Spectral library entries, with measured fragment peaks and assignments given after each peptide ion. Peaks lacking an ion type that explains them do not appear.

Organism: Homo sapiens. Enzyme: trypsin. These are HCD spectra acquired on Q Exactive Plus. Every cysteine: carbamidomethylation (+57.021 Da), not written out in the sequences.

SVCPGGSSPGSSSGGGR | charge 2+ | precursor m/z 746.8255
133.043  9414 Imm-C(cam); 159.113  2263 a2; 169.097  511 b2-H2O; 175.118  538 y1; 187.108  1399 b2; 202.082  579 internal-GGS; 212.103  834 internal-PGG; 299.136  551 internal-PGGS; 315.112  864 internal-CPG; 346.183  519 y4;
347.138  2325 b3; 381.179  651 y9^2; 386.165  715 internal-PGGSS; 520.246  655 y6; 573.761  5308 y14^2; 644.766  970 y15-H2O^2; 653.773  2144 y15^2; 761.353  7700 y9; 848.386  1934 y10; 935.411  1241 y11;
992.431  1691 y12; 1049.463  2146 y13; 1128.489  619 y14-H2O; 1146.513  10000 y14
How sure: confident

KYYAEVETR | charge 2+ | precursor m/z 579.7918
101.108  817 a1; 102.055  1330 Imm-E; 112.087  589 Imm-R-NH3; 136.076  4877 Imm-Y; 158.092  846 y1-NH3; 175.119  3346 y1; 274.155  777 b2-H2O; 275.137  865 b2-NH3; 276.167  3324 y2; 292.165  784 b2;
504.279  1543 y4; 571.274  1070 precursor-NH3^2; 633.318  1645 y5; 704.356  4318 y6; 867.419  10000 y7; 1030.484  6198 y8
How sure: confident